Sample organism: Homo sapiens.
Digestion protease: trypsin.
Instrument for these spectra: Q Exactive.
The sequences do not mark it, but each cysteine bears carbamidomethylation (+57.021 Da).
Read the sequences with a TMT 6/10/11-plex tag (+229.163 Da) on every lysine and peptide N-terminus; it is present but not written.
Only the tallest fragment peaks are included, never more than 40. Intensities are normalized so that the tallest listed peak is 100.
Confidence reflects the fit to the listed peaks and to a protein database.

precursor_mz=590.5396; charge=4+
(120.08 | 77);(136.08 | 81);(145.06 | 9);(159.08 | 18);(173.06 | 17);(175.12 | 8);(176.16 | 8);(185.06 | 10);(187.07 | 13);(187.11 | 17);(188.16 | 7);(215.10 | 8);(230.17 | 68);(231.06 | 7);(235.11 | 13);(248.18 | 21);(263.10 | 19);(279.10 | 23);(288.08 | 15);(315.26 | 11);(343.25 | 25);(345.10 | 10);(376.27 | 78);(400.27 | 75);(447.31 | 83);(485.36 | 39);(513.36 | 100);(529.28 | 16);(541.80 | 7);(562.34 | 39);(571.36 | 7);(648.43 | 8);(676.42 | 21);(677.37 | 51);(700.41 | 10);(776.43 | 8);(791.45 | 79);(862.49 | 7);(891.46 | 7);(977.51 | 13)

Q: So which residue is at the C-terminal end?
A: K, that is, lysine.

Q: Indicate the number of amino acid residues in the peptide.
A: 18 residues.

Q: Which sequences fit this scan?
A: LGIYDADGDGDFDVDDAK - 99%

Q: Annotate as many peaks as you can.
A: y1 376.27; y2 447.31; y3 562.34; y4 677.37; y5 776.43; y6 891.46; b1 343.25; b2 400.27; b3 513.36; b4 676.42; b5 791.45; b6 862.49; b7 977.51; a1 315.26; a3 485.36; a4 648.43; internal DG-CO 145.06; internal DA-CO 159.08; internal DG 173.06; internal DA 187.07; internal DV-CO 187.11; internal DV 215.10; internal DD 231.06; internal DF-CO 235.11; internal DF 263.10; internal YD 279.10; internal DGD 288.08; internal DGDG 345.10; F immonium 120.08; Y immonium 136.08; cleaved tag 230.17

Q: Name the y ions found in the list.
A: y1, y2, y3, y4, y5 and y6.